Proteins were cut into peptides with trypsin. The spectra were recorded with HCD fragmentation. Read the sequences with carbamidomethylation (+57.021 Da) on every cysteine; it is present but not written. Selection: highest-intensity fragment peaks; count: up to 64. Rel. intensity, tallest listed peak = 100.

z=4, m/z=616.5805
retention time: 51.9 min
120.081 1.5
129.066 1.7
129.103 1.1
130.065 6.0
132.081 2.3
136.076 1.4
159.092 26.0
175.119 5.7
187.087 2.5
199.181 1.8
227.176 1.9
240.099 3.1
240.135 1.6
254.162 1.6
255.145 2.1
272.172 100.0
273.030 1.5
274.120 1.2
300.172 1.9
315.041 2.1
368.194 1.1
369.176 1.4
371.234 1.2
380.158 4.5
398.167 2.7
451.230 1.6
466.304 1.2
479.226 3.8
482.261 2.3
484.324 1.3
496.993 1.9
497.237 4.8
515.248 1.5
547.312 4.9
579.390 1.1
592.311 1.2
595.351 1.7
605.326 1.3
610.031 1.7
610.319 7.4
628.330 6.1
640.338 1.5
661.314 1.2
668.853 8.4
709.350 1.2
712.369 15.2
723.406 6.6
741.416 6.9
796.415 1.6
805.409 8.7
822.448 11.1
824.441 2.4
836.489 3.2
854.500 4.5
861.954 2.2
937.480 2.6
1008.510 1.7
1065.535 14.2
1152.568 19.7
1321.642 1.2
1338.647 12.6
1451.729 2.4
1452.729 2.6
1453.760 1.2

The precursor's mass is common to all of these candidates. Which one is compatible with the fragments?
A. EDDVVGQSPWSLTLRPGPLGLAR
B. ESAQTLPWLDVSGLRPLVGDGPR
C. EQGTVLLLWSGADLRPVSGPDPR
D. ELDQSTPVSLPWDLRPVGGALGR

The answer is EQGTVLLLWSGADLRPVSGPDPR, option C.

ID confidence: 99%
Peak identities: 175.12 y1 +R; 272.17 y2 +P; 547.31 y10(2+); 640.34 y12(2+) +AD; 668.85 y13(2+) +G; 712.37 y14(2+) +S; 805.41 y15(2+) +W; 861.95 y16(2+) +L; 515.25 b5; 628.33 b6 +L; 741.42 b7 +L; 854.50 b8 +L; 254.16 y2-H2O; 255.15 y2-NH3; 240.10 b2-H2O; 398.17 b4-H2O; 497.24 b5-H2O; 610.32 b6-H2O; 723.41 b7-H2O; 836.49 b8-H2O; 129.07 internal GA; 199.18 internal LL-CO; 227.18 internal LL; 274.12 internal WS; 300.17 internal LW; 159.09 imm W